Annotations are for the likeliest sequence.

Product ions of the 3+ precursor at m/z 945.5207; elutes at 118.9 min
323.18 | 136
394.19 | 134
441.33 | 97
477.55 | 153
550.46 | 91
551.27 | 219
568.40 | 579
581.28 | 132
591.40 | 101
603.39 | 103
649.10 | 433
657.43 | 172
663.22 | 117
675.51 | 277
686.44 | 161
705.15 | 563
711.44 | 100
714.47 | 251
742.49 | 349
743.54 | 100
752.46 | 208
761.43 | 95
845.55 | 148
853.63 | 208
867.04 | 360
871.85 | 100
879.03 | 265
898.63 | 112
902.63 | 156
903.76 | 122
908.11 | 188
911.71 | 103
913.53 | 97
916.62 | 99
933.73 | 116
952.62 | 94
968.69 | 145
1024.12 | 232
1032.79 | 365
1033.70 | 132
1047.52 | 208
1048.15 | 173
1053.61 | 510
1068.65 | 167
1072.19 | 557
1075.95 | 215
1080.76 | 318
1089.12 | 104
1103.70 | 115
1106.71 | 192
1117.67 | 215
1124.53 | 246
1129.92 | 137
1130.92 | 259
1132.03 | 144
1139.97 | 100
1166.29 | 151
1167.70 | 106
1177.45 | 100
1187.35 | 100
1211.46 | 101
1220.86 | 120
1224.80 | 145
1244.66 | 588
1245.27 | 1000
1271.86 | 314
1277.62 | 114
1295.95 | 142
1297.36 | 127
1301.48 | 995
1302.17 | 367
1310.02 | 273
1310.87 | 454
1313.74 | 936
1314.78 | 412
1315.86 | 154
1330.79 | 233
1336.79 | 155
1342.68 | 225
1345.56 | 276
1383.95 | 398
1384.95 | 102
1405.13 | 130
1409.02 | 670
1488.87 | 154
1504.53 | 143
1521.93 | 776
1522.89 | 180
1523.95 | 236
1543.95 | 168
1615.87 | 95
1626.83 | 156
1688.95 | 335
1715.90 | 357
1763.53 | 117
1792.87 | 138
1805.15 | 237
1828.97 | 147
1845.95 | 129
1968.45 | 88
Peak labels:
675.51	y6
1032.79	y9 +EDI
1103.70	y10 +A
1313.74	y12 +PL
568.40	b5
952.62	b9
1409.02	b13
705.15	b13^2
1521.93	b14 +L
761.43	b14^2
1024.12	b19^2
1080.76	b20^2 +I
1244.66	b23^2 +TNI
1301.48	b24^2 +L
323.18	b3-H2O
550.46	b5-H2O
752.46	b14-H2O^2
657.43	y6-H2O or y12^2
1033.70	y9 M+1
1314.78	y12 M+1
1522.89	b14 M+1
Possible peptides:
1. [+27.9949]-LAQKVPTADLEDVLPLAEDITNILSK, probability 85%
2. something unlisted, probability 15%
Formula: C126H212N30O43
Monoisotopic mass: 2833.5325 Da
Mass error: +2.8 ppm
Protein's organism: Homo sapiens
Precursor neutral mass: 2833.540 Da
Order not fixed by the main ion series: L1-V5, P6-D9, L10-V13, P15-L16, E18-D19, T21-I23, S25-K26

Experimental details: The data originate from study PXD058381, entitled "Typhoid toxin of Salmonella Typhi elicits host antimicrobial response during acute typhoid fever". Species: Homo sapiens. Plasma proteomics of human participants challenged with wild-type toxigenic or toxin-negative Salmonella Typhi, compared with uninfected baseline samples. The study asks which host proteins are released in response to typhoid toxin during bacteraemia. Sample conditions: material: blood plasma, immunodepleted of 14 abundant proteins. Protein cleavage by trypsin. Data were collected with CID fragmentation on LTQ Orbitrap Elite. Fragments were measured at unit resolution, so match them within 0.5 m/z.